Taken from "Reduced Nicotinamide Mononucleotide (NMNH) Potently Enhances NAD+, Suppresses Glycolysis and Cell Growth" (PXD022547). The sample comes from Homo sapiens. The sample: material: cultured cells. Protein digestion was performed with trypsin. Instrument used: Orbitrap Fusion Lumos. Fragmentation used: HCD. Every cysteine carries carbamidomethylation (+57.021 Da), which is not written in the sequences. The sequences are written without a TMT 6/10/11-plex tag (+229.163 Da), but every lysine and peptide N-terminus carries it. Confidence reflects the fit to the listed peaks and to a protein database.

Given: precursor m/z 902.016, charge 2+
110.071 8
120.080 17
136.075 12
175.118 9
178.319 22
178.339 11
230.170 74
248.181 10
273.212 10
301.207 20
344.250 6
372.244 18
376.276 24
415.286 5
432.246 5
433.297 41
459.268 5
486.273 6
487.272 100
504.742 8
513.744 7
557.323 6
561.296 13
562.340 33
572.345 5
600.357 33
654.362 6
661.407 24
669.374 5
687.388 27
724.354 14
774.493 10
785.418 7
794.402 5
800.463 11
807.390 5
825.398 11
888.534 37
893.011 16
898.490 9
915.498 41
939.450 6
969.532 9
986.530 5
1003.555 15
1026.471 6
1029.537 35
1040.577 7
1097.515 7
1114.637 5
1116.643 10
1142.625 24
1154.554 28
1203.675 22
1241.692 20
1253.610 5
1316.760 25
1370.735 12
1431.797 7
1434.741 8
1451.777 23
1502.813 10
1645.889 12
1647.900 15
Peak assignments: 376.276 = y1, 433.297 = y2, 562.340 = y3, 661.407 = y4, 774.493 = y5, 888.534 = y6, 1003.555 = y7, 1116.643 = y8, 1203.675 = y9, 1316.760 = y10, 1431.797 = y11, 1502.813 = y12, 301.207 = b1, 372.244 = b2, 487.272 = b3, 600.357 = b4, 687.388 = b5, 800.463 = b6, 915.498 = b7, 1029.537 = b8, 1142.625 = b9, 1241.692 = b10, 1370.735 = b11, 415.286 = y2-H2O, 986.530 = y7-NH3, 669.374 = b5-H2O, 273.212 = a1, 344.250 = a2, 893.011 = p-H2O++, 230.170 = tag ion
Peptide call: AADISLDNLVEGK
Match probability: 0.99
Molecular formula: C73[13C]8H137N17[15N]2O26 | Theoretical neutral mass: 1802.0191 Da | Protein: TP53-binding protein 1 (TP53BP1, Q12888) | Residues: 1614-1626 | Species: Homo sapiens